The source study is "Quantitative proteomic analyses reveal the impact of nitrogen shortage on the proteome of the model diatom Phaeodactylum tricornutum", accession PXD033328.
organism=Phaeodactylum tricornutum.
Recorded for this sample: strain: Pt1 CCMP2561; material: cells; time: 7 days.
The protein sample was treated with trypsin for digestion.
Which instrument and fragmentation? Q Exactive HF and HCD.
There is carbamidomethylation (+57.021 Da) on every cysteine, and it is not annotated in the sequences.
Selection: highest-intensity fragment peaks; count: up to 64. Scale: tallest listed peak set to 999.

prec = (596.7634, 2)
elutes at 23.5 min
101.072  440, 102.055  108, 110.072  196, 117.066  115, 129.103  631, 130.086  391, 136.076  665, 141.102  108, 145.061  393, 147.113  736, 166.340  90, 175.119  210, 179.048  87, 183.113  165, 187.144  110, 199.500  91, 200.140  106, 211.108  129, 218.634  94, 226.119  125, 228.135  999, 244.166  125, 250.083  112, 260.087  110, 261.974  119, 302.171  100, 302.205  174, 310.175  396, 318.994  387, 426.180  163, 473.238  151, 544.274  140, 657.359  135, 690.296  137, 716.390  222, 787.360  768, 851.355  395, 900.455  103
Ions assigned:
147.113,y1 +K
310.175,y2 +Y
473.238,y3 +Y
544.274,y4 +A
657.359,y5 +I
145.061,b2 +SG
260.087,b3 +D
129.103,y1-H2O
130.086,y1-NH3
787.360,y6-NH3
117.066,a2
102.055,immonium E
136.076,immonium Y
Proposed sequence: SGDEM(+15.99)IAYYK
Confidence: firm
Mods: oxidation on M5 | Chemical formula: C52H77N11O19S | Theoretical neutral mass: 1191.5118 Da | Backbone bonds with an ion: 7 of 9 | Neutral mass: 1191.512 Da | Order not fixed by the main ion series: S1-G2, E4-M5